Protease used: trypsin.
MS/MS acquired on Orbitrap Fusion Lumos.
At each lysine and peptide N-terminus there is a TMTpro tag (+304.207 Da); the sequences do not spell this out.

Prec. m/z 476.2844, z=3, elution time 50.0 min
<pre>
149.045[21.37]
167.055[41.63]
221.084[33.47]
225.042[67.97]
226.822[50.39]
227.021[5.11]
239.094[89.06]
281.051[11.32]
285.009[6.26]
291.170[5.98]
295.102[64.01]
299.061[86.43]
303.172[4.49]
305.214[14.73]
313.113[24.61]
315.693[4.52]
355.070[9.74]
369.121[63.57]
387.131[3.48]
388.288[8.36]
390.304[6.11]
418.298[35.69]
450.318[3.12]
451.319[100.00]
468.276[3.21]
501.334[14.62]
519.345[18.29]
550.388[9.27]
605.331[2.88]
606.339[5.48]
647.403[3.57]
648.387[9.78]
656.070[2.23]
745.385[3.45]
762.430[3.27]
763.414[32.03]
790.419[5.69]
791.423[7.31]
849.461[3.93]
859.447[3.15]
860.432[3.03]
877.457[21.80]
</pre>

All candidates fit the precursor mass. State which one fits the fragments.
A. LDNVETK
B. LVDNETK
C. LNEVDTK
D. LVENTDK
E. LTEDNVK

Candidate E: LTEDNVK. Matched b and y ions by option: 2 for A, 2 for B, 2 for C, 2 for D and 7 for E.

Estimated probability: 0.99
Fragment assignments: y1 +K at 451.319, y2 +V at 550.388, b1 +L at 418.298, b2 +T at 519.345, b3 +E at 648.387, b4 +D at 763.414, b5 +N at 877.457, y3-17 at 647.403, y4-17 at 762.430, b2-18 at 501.334, b5-18 at 859.447, b5-17 at 860.432, a1 at 390.304, a5 at 849.461, tag ion at 305.214